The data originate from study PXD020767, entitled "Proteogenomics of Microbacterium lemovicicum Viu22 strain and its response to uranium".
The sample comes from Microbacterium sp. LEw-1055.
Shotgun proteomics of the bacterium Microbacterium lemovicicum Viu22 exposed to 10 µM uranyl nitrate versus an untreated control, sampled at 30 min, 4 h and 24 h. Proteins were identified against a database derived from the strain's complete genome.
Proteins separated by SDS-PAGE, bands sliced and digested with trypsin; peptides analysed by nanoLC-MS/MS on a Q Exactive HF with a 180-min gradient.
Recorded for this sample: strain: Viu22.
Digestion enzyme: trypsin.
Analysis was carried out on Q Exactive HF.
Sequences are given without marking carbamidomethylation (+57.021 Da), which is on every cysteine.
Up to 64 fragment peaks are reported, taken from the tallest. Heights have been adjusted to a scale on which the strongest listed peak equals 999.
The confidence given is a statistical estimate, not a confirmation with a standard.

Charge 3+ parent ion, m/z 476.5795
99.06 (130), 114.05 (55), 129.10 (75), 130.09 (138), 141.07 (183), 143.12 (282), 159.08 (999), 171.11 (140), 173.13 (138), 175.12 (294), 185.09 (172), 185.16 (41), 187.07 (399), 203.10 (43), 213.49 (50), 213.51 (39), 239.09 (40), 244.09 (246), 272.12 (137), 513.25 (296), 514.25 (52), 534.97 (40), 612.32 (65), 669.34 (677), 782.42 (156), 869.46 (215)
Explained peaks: 143.12 is int(GL-CO), 159.08 is a2, 171.11 is int(GL), 175.12 is y1, 185.09 is int(TT-H2O), 187.07 is b2, 203.10 is int(TT), 244.09 is b3, 513.25 is y4, 612.32 is y5, 669.34 is y6, 782.42 is y7, 869.46 is y8
Peptide: DAGLTTSIGVSNHR
Confidence in the match: 99%
Next best: n/a
Modified residues: none
Calculated monoisotopic mass: 1426.7165 Da
Precursor mass error: +0.2 ppm
Intensity explained: 78%
Cleavages seen: 8 of 13
Observed mass: 1426.717 Da
Stretches of unproven order: D1-A2, L4-T6, S11-H13